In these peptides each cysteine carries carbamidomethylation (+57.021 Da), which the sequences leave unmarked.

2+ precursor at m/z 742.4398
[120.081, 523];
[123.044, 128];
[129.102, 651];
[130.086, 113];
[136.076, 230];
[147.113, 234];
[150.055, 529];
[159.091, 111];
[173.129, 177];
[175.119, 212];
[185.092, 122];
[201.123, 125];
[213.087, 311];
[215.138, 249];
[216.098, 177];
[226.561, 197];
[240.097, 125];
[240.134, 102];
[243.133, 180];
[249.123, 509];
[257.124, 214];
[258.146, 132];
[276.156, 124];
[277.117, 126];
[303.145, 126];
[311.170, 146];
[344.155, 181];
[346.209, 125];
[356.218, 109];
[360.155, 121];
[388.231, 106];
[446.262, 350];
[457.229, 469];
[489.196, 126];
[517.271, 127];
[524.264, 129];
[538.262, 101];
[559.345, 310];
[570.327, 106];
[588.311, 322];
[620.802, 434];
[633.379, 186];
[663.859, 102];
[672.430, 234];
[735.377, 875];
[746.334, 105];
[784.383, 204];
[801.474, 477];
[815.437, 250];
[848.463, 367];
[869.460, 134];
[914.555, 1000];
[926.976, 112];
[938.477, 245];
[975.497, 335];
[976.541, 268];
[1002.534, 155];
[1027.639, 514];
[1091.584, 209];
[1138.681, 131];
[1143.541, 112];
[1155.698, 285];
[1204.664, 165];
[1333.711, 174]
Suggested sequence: LSQQIIEILGLEK (99%)
Modifications: none
Molecular formula: C67H118N16O21
Precursor error: -0.5 ppm
Explained intensity: 36%
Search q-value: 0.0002
Taxon: Fervidobacterium pennivorans
Observed mass: 1482.865 Da
Peak identities:
y1-H2O+	129.102
y1-NH3+	130.086
y1+	147.113
a2+	173.129
b2+	201.123
y2-H2O+	258.146
y2+	276.156
b3-H2O+	311.170
int(SQQ)	344.155
int(IIE)	356.218
y4+	446.262
y5+	559.345
b5+	570.327
y11-H2O++	633.379
y6+	672.430
y7+	801.474
y8+	914.555
y9+	1027.639
y10-NH3+	1138.681
y10+	1155.698

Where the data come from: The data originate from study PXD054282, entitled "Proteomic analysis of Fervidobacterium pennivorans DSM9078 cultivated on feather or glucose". Source organism: Fervidobacterium pennivorans DSM 9078. The sample: strain: DSM 9078; genome: CP003260. Enzyme: trypsin. Which instrument? Orbitrap Exploris 480.